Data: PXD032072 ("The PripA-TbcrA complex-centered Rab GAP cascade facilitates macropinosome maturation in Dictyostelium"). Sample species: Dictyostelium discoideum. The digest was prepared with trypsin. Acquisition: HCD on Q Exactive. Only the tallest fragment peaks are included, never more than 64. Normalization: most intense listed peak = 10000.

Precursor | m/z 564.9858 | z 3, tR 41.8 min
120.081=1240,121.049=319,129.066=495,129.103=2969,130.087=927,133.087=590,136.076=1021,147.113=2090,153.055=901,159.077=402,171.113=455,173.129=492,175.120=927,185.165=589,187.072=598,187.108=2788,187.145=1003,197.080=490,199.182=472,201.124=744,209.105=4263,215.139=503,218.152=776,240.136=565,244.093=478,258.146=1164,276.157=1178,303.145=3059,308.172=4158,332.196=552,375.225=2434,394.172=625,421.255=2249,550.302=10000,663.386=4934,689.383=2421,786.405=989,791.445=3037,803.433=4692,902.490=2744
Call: AHVLEIQVNGGSIVEK (high, 99%)
Modified residues: none
Molecular formula: C74H125N21O24
Error: +8.8 ppm
Explained intensity: 74%
Protein: Large ribosomal subunit protein uL3 (rpl3, P34113)
Taxon: Dictyostelium discoideum
Order taken from the database: A1-H2, G10-I13
Peak annotations: 550.30 is b5 | 663.39 is b6 | 803.43 is y8 | 209.11 is b2 | 308.17 is b3 | 791.45 is b7 | 129.10 is y1-H2O | 902.49 is y9 | 375.23 is y3 | 689.38 is y7 | 421.26 is b4 | 147.11 is y1 | 276.16 is y2 | 258.15 is y2-H2O | 786.41 is y8-NH3 | 130.09 is y1-NH3 | 201.12 is SI internal | 332.20 is b6++ | 173.13 is SI-CO internal